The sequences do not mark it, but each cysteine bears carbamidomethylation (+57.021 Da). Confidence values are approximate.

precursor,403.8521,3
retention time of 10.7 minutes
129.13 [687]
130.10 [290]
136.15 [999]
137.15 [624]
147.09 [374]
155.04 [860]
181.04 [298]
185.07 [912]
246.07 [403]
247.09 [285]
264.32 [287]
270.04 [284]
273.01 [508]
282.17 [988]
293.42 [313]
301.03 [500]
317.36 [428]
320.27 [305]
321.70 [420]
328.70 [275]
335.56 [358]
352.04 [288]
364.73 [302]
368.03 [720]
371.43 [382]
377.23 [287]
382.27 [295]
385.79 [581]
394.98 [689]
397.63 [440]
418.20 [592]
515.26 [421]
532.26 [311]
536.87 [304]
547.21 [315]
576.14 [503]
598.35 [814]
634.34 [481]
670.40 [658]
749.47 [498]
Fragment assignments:
185.07 y_1+
282.17 y_2+
418.20 y_3+
547.21 y_4+
634.34 y_5+
749.47 y_6+
536.87 y_8++
301.03 b_2+
576.14 b_4+
273.01 a_2+
136.15 imm(Y)
Leading candidate: HYCDSEK[+8.0142]PR[+10.0083] [0.99]
Formula: C37[13C]12H74N10[15N]6O17S
Monoisotopic mass: 1208.5363 Da
Precursor mass error: -1.5 ppm
Intensity explained: 34%
Bond coverage: 8 of 8
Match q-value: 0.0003
Protein's organism: Homo sapiens
Precursor neutral mass: 1208.534 Da
Order not shown by the fragments: none

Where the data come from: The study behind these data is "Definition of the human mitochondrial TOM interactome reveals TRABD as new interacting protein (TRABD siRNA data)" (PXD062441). The material is from Homo sapiens. Recorded for this sample: strain: HEK293 Flp-In T-REx; material: whole cell lysate; medium: SILAC DMEM high glucose with 10% dialyzed FBS; time: 72 h after siRNA transfection; silac mix: TRABD siRNA versus non-targeting siRNA. Enzymatic digestion was performed using trypsin. Mass spectrometer Orbitrap Ascend, fragmentation HCD. Fragment masses are of low resolution, good to about 0.5 m/z.